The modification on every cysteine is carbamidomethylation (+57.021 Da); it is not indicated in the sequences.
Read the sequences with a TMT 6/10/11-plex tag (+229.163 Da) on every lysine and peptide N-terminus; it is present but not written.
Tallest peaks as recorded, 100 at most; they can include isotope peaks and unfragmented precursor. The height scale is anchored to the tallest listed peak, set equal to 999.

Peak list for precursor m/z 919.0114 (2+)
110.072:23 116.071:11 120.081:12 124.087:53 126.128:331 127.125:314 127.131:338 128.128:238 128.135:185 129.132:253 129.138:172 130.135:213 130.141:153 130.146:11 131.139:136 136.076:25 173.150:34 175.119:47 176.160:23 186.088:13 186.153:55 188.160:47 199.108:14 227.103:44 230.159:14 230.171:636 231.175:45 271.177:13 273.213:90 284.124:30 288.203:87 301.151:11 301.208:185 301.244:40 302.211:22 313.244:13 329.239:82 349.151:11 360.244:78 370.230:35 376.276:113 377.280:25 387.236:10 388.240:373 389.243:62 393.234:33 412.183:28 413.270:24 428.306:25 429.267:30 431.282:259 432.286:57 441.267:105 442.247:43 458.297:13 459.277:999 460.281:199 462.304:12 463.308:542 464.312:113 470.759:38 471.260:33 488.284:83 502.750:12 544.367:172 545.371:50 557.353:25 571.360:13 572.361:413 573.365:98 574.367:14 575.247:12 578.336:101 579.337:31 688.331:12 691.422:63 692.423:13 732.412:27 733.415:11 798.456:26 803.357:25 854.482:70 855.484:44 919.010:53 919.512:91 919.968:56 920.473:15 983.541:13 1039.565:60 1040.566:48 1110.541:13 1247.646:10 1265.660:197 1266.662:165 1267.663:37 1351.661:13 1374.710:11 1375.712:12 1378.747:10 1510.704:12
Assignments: y1+ +K at 376.276; y2+ +S at 463.308; y3+ +D at 578.336; y4+ +I at 691.422; y5+ +Y at 854.482; y7+ +GQ at 1039.565; y9+ +PE at 1265.660; y10+ +I at 1378.747; b1+ +A at 301.208; b2+ +S at 388.240; b3+ +A at 459.277; b4+ +I at 572.361; b6+ +PE at 798.456; b8+ +GQ at 983.541; b11+ +YID at 1374.710; y9-H2O+ at 1247.646; b2-H2O+ at 370.230; b3-H2O+ at 441.267; a1+ at 273.213; a2+ at 360.244; a3+ at 431.282; a4+ at 544.367; prec++ at 919.010; int. GQ at 186.088; int. PE-CO at 199.108; int. PE at 227.103; int. PEG at 284.124; int. GQY at 349.151; int. PEGQ at 412.183; int. PEGQY at 575.247; int. PEGQYI at 688.331; imm(Y) at 136.076; tag ion at 230.171; reporter at 126.128; reporter at 127.125; reporter at 127.131; reporter at 128.128; reporter at 128.135; reporter at 129.132; reporter at 129.138; reporter at 130.135; reporter at 130.141; reporter at 130.146; reporter at 131.139; tag ion M+1 at 231.175; b1+ M+1 at 302.211; y1+ M+1 at 377.280; b2+ M+1 at 389.243; a3+ M+1 at 432.286; b3+ M+1 at 460.281; y2+ M+1 at 464.312; a4+ M+1 at 545.371; b4+ M+1 at 573.365; b4+ M+2 at 574.367; y3+ M+1 at 579.337; y4+ M+1 at 692.423; y5+ M+1 at 855.484; prec++ M+1 at 919.512; y7+ M+1 at 1040.566; y9+ M+1 at 1266.662; y9+ M+2 at 1267.663; b11+ M+1 at 1375.712
Likeliest peptide: ASAIPEGQYIDSK 99%
PTMs: only the fixed ones
Intensity explained: 88%
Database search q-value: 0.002
From protein: Myosin-2 (Myh2, G3UW82)
Organism: Mus musculus
Measured neutral mass: 1836.008 Da
Cleavage: one end was not made by the enzyme

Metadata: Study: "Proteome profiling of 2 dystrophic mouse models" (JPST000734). Species of origin: Mus musculus. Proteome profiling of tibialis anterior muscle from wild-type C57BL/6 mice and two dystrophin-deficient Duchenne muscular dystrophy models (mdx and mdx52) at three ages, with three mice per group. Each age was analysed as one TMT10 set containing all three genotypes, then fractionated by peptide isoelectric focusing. Conditions of this sample: strain: C57BL/6 background; material: tibialis anterior muscle; health: mixed: healthy and Duchenne muscular dystrophy models; multiplexed genotypes: wild type, mdx, mdx52 (3 mice each); fraction: IEF fraction 42. The peptides come from proteins digested with trypsin. Mass spectrometer: Q Exactive. Fragmentation method: HCD.